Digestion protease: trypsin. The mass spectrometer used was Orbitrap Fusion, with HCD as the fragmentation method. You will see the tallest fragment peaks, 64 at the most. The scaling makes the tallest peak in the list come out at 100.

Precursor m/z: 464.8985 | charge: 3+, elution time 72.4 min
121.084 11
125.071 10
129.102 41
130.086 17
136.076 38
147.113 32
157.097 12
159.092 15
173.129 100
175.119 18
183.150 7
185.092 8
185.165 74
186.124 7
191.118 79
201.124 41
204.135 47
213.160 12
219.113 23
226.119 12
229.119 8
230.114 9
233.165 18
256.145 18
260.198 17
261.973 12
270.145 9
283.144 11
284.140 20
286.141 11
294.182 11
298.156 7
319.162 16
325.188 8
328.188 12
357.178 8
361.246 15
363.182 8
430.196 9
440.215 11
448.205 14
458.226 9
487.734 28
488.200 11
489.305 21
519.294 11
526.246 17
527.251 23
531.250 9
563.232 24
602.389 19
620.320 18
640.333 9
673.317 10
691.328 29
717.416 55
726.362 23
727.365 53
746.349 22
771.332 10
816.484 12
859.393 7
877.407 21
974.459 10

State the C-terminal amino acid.
The residue is lysine (K).

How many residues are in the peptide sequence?
Its length is 12 residues.

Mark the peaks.
147.113 is y1, 204.135 is y2, 319.162 is y3, 448.205 is y4, 563.232 is y5, 691.328 is y6, 877.407 is y7, 974.459 is y8, 487.734 is y8²⁺, 531.250 is y9²⁺, 219.113 is b2, 129.102 is y1-H2O, 130.086 is y1-NH3, 186.124 is y2-H2O, 430.196 is y4-H2O, 673.317 is y6-H2O, 859.393 is y7-H2O, 191.118 is a2, 488.200 is int(KDEN(deam)), 771.332 is int(PWKDEN(deam)), 159.092 is W immonium

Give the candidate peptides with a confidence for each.
AFLSPWKDEN(deam)GK
Confidence in the match: very strong